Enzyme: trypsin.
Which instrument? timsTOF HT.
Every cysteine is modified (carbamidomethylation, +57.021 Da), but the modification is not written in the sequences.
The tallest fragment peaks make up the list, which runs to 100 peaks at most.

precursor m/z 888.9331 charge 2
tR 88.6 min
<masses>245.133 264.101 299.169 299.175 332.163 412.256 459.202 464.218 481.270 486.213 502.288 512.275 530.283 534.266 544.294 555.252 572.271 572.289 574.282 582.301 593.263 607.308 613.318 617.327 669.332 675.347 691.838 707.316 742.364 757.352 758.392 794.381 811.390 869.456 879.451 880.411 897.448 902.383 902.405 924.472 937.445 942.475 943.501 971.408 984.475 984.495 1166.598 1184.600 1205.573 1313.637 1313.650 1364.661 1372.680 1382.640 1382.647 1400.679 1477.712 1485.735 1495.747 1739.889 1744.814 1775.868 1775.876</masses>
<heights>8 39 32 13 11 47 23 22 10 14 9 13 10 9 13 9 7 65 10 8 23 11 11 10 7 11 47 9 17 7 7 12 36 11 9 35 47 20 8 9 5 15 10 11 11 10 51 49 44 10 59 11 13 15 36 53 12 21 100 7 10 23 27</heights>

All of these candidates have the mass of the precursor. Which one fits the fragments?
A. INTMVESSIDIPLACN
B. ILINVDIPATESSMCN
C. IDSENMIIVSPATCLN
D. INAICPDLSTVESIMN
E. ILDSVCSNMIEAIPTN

D, namely INAICPDLSTVESIMN.

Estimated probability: 99%
Interpreted peaks: 245.13 is int(IM), 264.10 is y(2), 299.17 is b(3), 332.16 is int(SIM), 412.26 is b(4), 459.20 is int(NAIC), 464.22 is y(4), 544.29 is a(5), 555.25 is b(5)-NH3, 572.29 is b(5), 593.26 is y(5), 613.32 is int(PDLSTV), 669.33 is b(6), 869.46 is a(8), 879.45 is b(8)-H2O, 880.41 is y(8), 897.45 is b(8), 984.48 is b(9), 1166.60 is b(11)-H2O, 1184.60 is b(11), 1205.57 is y(11), 1313.64 is b(12), 1372.68 is a(13), 1382.65 is b(13)-H2O, 1400.68 is b(13), 1495.75 is b(14)-H2O